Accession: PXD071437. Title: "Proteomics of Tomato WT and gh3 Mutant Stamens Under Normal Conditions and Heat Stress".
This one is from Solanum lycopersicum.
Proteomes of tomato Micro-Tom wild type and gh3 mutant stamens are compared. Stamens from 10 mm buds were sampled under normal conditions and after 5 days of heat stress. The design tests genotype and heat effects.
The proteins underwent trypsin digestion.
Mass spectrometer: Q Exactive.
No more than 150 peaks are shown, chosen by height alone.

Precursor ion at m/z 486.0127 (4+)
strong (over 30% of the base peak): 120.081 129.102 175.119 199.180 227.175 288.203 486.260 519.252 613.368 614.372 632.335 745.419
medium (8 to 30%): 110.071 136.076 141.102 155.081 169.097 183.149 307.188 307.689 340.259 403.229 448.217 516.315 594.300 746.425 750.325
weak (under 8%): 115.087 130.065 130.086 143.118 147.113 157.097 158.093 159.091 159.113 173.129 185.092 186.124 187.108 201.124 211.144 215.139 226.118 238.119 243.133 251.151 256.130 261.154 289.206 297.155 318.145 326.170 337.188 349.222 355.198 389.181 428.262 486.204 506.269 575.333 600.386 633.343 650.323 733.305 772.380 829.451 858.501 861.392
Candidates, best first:
* KSEADDSKPASVLPIDLR	probable, 90%
Calculated monoisotopic mass: 1940.0215 Da
Share of listed intensity explained: 31%
Bond coverage: 7 of 17
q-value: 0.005
Termini: one end was not made by the enzyme
Residues whose order the peaks leave open: K1-S7, P9-L13
Explained peaks: 158.093 y1-NH3, 175.119 y1, 238.119 internal PAS-H2O, 256.130 internal PAS, 288.203 y2, 289.206 y2 iso1, 307.188 y5^2, 307.689 y5^2 iso1, 326.170 internal PID, 355.198 internal PASV, 403.229 y3, 516.315 y4, 613.368 y5, 614.372 y5 iso1, 733.305 b7, 861.392 b8